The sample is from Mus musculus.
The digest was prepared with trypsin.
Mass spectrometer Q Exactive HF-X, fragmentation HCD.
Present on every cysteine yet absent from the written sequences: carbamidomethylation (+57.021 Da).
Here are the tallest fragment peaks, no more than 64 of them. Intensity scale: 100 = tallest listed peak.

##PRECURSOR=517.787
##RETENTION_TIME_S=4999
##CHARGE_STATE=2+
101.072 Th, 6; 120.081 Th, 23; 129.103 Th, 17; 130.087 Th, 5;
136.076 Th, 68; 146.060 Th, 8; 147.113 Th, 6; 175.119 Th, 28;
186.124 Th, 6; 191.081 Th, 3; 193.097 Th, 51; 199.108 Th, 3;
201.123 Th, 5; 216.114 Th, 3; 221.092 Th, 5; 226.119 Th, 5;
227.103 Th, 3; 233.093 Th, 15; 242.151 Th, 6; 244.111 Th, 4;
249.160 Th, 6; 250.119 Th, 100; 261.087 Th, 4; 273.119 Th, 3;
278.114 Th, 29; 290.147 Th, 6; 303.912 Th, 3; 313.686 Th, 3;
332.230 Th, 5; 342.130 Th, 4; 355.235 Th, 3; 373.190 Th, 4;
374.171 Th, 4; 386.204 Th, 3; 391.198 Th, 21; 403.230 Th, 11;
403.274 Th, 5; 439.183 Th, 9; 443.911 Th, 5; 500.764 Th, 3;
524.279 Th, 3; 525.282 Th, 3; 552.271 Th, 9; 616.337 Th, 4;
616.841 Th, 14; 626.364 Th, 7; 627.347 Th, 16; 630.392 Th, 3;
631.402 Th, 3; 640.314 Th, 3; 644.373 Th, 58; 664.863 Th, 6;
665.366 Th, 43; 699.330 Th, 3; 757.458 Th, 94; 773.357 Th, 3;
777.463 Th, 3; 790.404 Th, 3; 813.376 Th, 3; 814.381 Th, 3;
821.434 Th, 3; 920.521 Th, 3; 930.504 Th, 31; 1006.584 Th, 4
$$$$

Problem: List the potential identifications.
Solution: NYLQLLDR
Probability: 99%

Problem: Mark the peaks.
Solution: 101.072 immonium Q; 136.076 immonium Y; 175.119 y1; 242.151 LQ internal; 250.119 a2; 261.087 b2-NH3; 273.119 y2-NH3; 278.114 b2; 290.147 y2; 313.686 y5-H2O++; 355.235 LQL internal; 373.190 b3-H2O; 374.171 b3-NH3; 386.204 y3-NH3; 391.198 b3; 403.230 y3; 626.364 y5-H2O; 627.347 y5-NH3; 644.373 y5; 757.458 y6; 920.521 y7

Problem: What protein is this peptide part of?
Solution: Insulin-like peptide INSL5 (Insl5, Q9WUG6), residues 63 to 70.

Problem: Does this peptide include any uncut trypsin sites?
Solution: No.

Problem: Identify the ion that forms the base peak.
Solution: m/z 250.119 is due to a2, that is, the first 2 residues (NY), charge 1+, minus CO.

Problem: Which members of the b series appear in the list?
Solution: b2 and b3.